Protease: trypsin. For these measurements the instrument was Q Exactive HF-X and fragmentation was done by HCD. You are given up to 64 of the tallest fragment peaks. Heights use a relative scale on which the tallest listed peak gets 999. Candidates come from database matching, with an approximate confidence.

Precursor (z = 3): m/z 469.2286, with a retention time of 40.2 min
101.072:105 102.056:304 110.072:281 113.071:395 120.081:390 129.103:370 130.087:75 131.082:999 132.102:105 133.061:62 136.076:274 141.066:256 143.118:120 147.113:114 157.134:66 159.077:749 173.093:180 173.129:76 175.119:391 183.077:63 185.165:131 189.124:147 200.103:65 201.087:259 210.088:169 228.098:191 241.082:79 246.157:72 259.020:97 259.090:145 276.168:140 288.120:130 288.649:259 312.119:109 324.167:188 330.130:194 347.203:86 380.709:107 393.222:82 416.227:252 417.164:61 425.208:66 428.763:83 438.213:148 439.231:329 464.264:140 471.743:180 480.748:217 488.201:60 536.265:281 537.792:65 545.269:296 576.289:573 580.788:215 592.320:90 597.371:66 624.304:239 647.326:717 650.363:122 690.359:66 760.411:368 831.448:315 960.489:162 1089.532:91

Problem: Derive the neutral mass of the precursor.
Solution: 1404.664 Da; that is (m/z − 1.00728) times 3.

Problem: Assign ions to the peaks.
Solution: 131.082 -> a2, 159.077 -> b2, 647.326 -> y5, 576.289 -> y4, 175.119 -> y1, 760.411 -> y6, 439.231 -> y3, 831.448 -> y7, 102.056 -> Imm-E, 545.269 -> y9++, 536.265 -> y9-H2O++, 110.072 -> Imm-H, 136.076 -> Imm-Y, 201.087 -> int. AE, 288.649 -> y4++, 141.066 -> b2-H2O, 416.227 -> y7++, 624.304 -> y11++, 480.748 -> y8++, 580.788 -> y10++, 330.130 -> int. AEE, 228.098 -> b3-H2O, 324.167 -> y5++, 471.743 -> y8-H2O++, 173.093 -> int. AE-CO, 960.489 -> y8, 276.168 -> y2, 288.120 -> int. SAE, 312.119 -> int. AEE-H2O, 380.709 -> y6++, 1089.532 -> y9, 393.222 -> int. ALAH, 183.077 -> int. AE-H2O, 417.164 -> int. SAEE

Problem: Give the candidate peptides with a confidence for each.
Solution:
1. GTSAEEALAHYTR: confident

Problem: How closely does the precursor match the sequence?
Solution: We calculate m/z 469.2284, so the error is +0.4 ppm.